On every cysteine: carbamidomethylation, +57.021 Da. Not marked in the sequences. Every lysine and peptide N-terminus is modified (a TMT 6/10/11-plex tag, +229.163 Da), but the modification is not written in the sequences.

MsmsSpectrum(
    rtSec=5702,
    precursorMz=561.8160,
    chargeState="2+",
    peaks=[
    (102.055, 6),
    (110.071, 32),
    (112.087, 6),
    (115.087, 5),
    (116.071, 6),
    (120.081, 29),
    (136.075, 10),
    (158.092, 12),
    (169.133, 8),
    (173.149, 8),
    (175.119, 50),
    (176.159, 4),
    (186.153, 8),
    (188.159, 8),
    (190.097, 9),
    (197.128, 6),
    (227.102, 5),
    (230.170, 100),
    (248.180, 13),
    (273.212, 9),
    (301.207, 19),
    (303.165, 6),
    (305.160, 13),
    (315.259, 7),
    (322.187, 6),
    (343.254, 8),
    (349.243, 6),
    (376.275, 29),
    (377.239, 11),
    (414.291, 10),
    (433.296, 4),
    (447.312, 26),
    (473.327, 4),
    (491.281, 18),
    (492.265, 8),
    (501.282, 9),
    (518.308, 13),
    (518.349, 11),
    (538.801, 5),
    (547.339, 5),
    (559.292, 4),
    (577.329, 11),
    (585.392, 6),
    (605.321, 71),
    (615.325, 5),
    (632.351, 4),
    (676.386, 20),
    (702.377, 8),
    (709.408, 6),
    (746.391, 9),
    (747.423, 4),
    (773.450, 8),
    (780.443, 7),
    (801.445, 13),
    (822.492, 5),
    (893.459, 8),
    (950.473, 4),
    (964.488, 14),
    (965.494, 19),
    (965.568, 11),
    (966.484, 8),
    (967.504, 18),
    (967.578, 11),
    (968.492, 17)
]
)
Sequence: FNNPVFR, 0.99
Mods: only the fixed ones
Molecular formula: C50[13C]4H80N13[15N]O12
Monoisotopic mass: 1121.6185 Da
Error: -0.9 ppm
Matched intensity: 48%
Bonds covered: 6 of 6
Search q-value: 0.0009
Taxon: Mus musculus
Ion assignments: y1 = 175.119 | y2 = 322.187 | y4 = 518.308 | y5 = 632.351 | y6 = 746.391 | b1 = 377.239 | b2 = 491.281 | b3 = 605.321 | b4 = 702.377 | b5 = 801.445 | y1-NH3 = 158.092 | y2-NH3 = 305.160 | y4-NH3 = 501.282 | y5-NH3 = 615.325 | a1 = 349.243 | a3 = 577.329 | a5 = 773.450 | immonium R-NH3 = 112.087 | immonium F = 120.081 | intact tag = 230.170

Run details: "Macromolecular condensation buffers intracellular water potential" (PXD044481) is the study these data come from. The sample derives from Mus musculus. Sample details: material: primary lung fibroblasts; tmt channels: control, hypoosmotic, hyperosmotic, low temperature, high temperature (duplicates) mixed in one run. Digestion enzyme: trypsin. Measured on Q Exactive (HCD).